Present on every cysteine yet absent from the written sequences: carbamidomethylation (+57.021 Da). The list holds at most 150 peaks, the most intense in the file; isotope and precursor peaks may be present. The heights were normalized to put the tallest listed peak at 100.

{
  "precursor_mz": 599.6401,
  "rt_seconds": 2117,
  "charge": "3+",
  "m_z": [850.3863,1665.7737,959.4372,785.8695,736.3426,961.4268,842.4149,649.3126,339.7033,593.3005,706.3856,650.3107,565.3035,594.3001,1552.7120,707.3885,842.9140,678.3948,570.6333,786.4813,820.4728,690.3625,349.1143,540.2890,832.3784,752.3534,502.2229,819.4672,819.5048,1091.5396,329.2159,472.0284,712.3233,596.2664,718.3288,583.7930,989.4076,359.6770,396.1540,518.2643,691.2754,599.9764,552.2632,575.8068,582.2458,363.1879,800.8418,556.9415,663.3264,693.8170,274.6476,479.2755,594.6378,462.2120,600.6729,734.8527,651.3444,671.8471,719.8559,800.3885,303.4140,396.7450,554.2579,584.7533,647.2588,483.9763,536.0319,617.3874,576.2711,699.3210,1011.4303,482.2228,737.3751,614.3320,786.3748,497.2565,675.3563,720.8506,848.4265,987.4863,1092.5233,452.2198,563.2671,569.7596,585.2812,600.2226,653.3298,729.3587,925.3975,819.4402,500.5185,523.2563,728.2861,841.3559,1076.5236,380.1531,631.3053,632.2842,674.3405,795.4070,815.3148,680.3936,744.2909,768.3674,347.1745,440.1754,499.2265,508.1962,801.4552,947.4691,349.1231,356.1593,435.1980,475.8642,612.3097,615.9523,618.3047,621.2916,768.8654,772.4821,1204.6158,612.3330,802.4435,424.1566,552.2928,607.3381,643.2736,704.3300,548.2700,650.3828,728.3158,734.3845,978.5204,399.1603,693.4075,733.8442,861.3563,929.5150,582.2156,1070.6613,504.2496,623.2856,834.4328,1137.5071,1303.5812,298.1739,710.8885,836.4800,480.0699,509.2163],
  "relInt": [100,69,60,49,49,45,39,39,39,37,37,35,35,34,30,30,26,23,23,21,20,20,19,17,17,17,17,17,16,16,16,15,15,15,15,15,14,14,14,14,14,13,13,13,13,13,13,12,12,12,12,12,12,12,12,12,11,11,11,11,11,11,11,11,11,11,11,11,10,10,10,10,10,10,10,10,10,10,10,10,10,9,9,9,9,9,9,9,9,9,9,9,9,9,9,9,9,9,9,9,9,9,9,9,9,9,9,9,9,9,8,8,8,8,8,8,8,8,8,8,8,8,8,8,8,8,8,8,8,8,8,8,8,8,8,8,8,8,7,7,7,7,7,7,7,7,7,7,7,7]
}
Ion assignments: 363.19 [y3], 548.27 [y5], 649.31 [y6], 736.34 [y7], 850.39 [y8], 1091.54 [y10], 1204.62 [y11], 785.87 [y14^2+], 842.41 [y15^2+], 593.30 [b5], 706.39 [b6], 819.47 [b7], 631.31 [y6-18], 632.28 [y6-17], 718.33 [y7-18], 832.38 [y8-18], 961.43 [y9-17], 719.86 [y13-17^2+], 1552.71 [y14-18], 576.27 [b5-17], 801.46 [b7-18], 802.44 [b7-17], 929.52 [b8-18], 565.30 [a5], 678.39 [a6], 707.39 [b6 isotope], 786.37 [y14^2+ isotope], 842.91 [y15^2+ isotope]
Best hit: LLDNHLIQNSTNAESK (confidence 0.99)
Mods: none; Monoisotopic mass: 1795.9064 Da; Protein match: Tyrosine 3-monooxygenase/tryptophan 5-monooxygenase activation protein, theta polypeptide a (LOC116035636, A0A8C9YLP5); Order not shown by the fragments: D3-H5, N12-A13, E14-K16

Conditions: Proteins were proteolysed with trypsin. Acquired on timsTOF Pro.